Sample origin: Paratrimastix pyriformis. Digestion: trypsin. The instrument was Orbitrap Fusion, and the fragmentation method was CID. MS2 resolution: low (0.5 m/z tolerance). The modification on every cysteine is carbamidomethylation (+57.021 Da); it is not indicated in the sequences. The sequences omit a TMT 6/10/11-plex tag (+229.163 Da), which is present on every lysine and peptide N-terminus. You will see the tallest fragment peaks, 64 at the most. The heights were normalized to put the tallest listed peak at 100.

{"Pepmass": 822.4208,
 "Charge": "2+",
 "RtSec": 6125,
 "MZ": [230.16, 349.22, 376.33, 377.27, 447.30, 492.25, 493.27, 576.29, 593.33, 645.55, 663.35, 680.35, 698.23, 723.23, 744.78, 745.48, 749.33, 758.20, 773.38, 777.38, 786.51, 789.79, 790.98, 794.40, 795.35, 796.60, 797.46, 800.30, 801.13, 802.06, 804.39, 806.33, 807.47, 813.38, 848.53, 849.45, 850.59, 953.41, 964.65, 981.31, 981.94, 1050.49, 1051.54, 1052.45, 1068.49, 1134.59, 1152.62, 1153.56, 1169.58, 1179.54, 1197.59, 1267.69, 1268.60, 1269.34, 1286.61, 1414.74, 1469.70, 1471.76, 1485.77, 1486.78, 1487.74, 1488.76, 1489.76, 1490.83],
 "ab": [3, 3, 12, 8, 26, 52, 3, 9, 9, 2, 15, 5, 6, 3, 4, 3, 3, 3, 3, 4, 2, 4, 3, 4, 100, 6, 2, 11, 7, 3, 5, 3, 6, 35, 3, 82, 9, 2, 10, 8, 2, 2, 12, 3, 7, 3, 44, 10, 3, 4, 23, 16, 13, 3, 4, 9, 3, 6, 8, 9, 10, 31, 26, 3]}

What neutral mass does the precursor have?
1642.827 Da, calculated as (m/z − 1.00728) × 2.

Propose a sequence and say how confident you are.
FDTSDWSEAK
Match confidence: almost certain

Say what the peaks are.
[(349.22, "a1"), (376.33, "y1"), (377.27, "b1"), (447.30, "y2"), (492.25, "b2"), (493.27, "b2 isotope"), (576.29, "y3"), (593.33, "b3"), (663.35, "y4"), (680.35, "b4"), (777.38, "b5-H2O"), (795.35, "b5"), (813.38, "prec-H2O++"), (849.45, "y5"), (850.59, "y5 isotope"), (953.41, "a6"), (964.65, "y6"), (1050.49, "b7-H2O"), (1051.54, "y7"), (1052.45, "y7 isotope"), (1068.49, "b7"), (1134.59, "y8-H2O"), (1152.62, "y8"), (1153.56, "y8 isotope"), (1169.58, "a8"), (1179.54, "b8-H2O"), (1197.59, "b8"), (1267.69, "y9"), (1268.60, "b9")]

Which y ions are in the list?
y1, y2, y3, y4, y5, y6, y7, y8 and y9.